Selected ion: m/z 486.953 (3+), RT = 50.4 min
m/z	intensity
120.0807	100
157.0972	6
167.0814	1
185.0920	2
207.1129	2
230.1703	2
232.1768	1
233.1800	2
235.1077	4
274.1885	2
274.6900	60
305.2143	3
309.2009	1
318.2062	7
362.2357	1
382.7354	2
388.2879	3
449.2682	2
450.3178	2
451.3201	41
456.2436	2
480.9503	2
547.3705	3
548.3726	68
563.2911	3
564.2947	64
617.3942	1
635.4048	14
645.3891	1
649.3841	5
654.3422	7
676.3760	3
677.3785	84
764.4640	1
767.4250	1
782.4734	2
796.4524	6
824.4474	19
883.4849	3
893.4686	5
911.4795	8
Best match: [TMTpro]-GSDLFSPK[TMTpro]
Match confidence: confident, 99%
Modified residues: a TMTpro tag on the N-terminus and a TMTpro tag on K8; Molecular formula: C54[13C]14H109N11[15N]4O19; Theoretical neutral mass: 1457.8375 Da; Bond coverage: 7 of 7; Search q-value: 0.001; Source protein: Vacuolar protein sorting-associated protein 45 (Vps45, P97390); Precursor neutral mass: 1457.837 Da; Residues the ladder does not order: none
Fragment annotation:
451.3201 → y1
548.3726 → y2
274.6900 → y2²⁺
635.4048 → y3
318.2062 → y3²⁺
782.4734 → y4
362.2357 → b1
449.2682 → b2
564.2947 → b3
677.3785 → b4
824.4474 → b5
911.4795 → b6
617.3942 → y3-H2O
309.2009 → y3-H2O²⁺
764.4640 → y4-H2O
382.7354 → y4-H2O²⁺
893.4686 → b6-H2O
649.3841 → a4
796.4524 → a5
883.4849 → a6
480.9503 → p-H2O³⁺
157.0972 → int. SP-CO
167.0814 → int. SP-H2O
185.0920 → int. SP
207.1129 → int. FS-CO
235.1077 → int. FS
120.0807 → imm(F)
305.2143 → whole tag

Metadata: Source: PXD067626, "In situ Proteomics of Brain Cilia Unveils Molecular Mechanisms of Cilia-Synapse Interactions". Sample organism: Mus musculus. The sample: extract: streptavidin-enriched biotinylated proteins; fraction: fraction 8. The peptides come from proteins digested with trypsin. Fragment ions were generated by HCD.